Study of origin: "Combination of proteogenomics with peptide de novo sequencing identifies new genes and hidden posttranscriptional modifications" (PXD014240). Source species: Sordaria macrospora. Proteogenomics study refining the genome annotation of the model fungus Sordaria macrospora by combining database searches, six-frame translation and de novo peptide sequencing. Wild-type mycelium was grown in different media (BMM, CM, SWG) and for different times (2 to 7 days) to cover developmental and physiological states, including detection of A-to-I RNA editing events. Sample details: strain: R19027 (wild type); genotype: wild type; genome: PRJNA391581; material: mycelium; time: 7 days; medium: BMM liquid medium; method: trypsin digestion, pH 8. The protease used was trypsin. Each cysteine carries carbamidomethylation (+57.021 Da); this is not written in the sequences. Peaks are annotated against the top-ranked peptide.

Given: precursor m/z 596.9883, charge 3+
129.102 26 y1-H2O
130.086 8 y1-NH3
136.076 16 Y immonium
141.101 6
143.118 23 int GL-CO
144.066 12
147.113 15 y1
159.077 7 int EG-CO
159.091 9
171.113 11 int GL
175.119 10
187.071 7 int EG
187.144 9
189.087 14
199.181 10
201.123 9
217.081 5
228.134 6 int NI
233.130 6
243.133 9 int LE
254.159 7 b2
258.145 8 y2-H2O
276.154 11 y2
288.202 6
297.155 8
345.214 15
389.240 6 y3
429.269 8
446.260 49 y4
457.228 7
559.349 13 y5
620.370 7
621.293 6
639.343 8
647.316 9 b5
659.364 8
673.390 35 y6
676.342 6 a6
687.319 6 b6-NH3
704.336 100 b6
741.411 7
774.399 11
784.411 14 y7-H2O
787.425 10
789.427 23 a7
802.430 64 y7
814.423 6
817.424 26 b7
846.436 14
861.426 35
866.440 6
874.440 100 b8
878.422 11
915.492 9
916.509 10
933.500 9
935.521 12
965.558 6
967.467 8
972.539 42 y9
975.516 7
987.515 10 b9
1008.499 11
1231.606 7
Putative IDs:
1. RPYTEGLGLENIGLEK (confidence 99%)
Modifications: none
Calculated monoisotopic mass: 1787.9418 Da
Precursor error: +0.7 ppm
Protein's organism: Sordaria macrospora
Precursor neutral mass: 1787.943 Da